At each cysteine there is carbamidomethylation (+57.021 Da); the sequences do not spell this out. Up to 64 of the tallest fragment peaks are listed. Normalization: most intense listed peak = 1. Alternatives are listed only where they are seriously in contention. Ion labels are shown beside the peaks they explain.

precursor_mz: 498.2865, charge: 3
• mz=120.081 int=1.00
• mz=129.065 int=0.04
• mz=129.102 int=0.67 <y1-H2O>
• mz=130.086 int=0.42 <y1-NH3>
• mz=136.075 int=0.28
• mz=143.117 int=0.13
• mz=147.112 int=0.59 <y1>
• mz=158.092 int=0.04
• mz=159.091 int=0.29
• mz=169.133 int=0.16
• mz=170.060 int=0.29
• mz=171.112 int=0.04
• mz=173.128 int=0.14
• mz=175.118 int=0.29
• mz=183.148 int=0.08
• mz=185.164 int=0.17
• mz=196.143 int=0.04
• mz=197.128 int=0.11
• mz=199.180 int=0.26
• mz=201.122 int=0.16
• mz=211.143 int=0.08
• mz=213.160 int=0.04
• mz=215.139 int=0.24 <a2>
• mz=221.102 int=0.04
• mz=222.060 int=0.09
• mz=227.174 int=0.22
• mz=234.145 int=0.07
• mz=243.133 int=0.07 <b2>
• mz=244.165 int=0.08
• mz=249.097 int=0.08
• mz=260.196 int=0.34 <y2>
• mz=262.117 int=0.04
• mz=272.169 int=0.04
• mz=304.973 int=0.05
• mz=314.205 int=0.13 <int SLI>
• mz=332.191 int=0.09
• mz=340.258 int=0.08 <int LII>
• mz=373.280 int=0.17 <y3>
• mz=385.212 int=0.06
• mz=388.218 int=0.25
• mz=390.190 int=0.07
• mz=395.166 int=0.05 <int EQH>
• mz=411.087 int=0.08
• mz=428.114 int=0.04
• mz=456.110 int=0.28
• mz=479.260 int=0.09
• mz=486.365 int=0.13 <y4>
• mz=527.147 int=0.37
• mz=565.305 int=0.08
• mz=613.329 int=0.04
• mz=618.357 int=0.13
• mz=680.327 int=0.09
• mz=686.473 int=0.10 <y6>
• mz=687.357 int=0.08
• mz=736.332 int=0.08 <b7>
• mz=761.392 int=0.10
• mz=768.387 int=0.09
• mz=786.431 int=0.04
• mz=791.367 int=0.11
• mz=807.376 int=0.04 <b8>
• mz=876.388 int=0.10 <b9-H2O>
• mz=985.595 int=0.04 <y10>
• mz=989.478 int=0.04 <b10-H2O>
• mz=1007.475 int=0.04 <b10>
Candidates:
1. LEQHGGNASLIIIK | secure, 99%
Chemical formula: C66H113N19O20 | Share of listed intensity explained: 34% | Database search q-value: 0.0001 | Organism: Mus musculus | Neutral mass: 1491.838 Da | Stretches of unproven order: L1-E2, Q3-H4, G5-N7, S9-L10

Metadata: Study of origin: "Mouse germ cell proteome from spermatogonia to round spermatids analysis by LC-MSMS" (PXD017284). The sample analysed here came from Mus musculus. Sample details: material: male germ cells; fraction: fraction 3. The digest was prepared with trypsin. The instrument was Q Exactive HF, and the fragmentation method was HCD.